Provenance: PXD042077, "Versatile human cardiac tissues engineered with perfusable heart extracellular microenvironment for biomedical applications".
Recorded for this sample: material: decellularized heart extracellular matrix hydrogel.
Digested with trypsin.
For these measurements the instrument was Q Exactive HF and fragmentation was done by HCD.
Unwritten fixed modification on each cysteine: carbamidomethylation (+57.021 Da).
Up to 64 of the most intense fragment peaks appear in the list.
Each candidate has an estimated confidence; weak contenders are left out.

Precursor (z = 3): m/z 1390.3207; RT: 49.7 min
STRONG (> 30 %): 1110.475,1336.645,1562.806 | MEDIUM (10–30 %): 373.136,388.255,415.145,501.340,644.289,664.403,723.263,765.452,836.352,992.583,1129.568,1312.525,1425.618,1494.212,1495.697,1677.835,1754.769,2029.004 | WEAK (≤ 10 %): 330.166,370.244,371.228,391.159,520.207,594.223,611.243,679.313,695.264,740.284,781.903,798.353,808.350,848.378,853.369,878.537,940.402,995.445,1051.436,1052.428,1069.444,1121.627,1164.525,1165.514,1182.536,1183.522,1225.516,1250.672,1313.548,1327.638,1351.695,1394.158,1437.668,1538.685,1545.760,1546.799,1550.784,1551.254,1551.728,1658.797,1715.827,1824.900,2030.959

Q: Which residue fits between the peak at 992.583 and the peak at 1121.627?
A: That is a gap of 129.044, so it matches glutamate (E) (residue mass 129.043).

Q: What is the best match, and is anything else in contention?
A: GYFNEELSEILSDPSDDTKGFFDPNTEENLTYLQLK (prob. 0.99)

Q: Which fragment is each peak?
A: 330.166: internal ELS, 370.244: y3-H2O, 371.228: y3-NH3, 373.136: internal NEE, 388.255: y3, 391.159: internal FNE, 415.145: internal DPSD, 501.340: y4, 520.207: internal FNEE, 594.223: b5-NH3, 611.243: b5, 644.289: internal PSDDTK, 664.403: y5, 723.263: b6-NH3, 740.284: b6, 765.452: y6, 781.903: y13^2, 836.352: b7-NH3, 853.369: b7, 878.537: y7, 940.402: b8, 992.583: y8, 1051.436: b9-H2O, 1052.428: b9-NH3, 1069.444: b9, 1121.627: y9, 1129.568: y19^2, 1164.525: b10-H2O, 1165.514: b10-NH3, 1182.536: b10, 1250.672: y10, 1327.638: y23-H2O^2, 1336.645: y23^2, 1351.695: y11, 1394.158: y24^2, 1437.668: y25^2, 1494.212: y26^2, 1545.760: y13-NH3, 1550.784: y27^2, 1562.806: y13, 1658.797: y29^2, 1677.835: y14, 1824.900: y15, 2029.004: y17

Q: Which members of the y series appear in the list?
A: y3, y4, y5, y6, y7, y8, y9, y10, y11, y13, y14, y15, y17, y19, y23, y24, y25, y26, y27 and y29.

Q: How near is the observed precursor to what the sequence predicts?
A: Theory gives m/z 1390.3181; the error is then +1.9 ppm.

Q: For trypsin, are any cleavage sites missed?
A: Uncut after K19; total 1.